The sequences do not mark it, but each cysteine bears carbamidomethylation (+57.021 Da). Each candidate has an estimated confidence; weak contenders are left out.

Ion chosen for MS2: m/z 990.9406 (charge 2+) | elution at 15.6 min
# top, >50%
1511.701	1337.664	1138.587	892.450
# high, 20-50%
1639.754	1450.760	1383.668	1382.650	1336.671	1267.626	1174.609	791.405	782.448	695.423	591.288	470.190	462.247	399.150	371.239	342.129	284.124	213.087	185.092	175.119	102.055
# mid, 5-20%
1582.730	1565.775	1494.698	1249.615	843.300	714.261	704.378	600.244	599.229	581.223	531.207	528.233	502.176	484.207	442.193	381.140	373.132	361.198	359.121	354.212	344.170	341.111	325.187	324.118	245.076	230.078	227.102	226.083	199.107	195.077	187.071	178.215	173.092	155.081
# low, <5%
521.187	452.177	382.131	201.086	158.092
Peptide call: DPEGAEDEFVTSIETWR (prob. 0.99)
Modified residues: none
Monoisotopic mass: 1979.8749 Da
Order not shown by the fragments: D1-P2, F9-V10
Ion assignments: y7 892.450; y9 1138.587; y12 1511.701; y10 1267.626; b2 213.087; a2 185.092; y6 791.405; y14 1639.754; y1 175.119; internal PEG 284.124; b4 399.150; b5 470.190; y3 462.247; y11 1382.650; b3 342.129; y4 591.288; immonium E 102.055; y5 704.378; b6 599.229; b3-H2O 324.118; internal PE 227.102; b7 714.261; a5 442.193; y13 1582.730; internal ED 245.076; internal PE-CO 199.107; y2 361.198; b4-H2O 381.140; b8 843.300; y10-H2O 1249.615; y2-NH3 344.170; b2-H2O 195.077; internal AE-CO 173.092; internal GAED 373.132; internal EG 187.071; b6-H2O 581.223; y1-NH3 158.092; internal EDEF 521.187; internal AE 201.086; b5-H2O 452.177

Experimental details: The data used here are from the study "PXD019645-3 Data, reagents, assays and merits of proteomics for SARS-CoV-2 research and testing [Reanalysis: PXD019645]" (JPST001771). Sample conditions: material: cells. Enzyme: trypsin. Spectra from Orbitrap Fusion Lumos.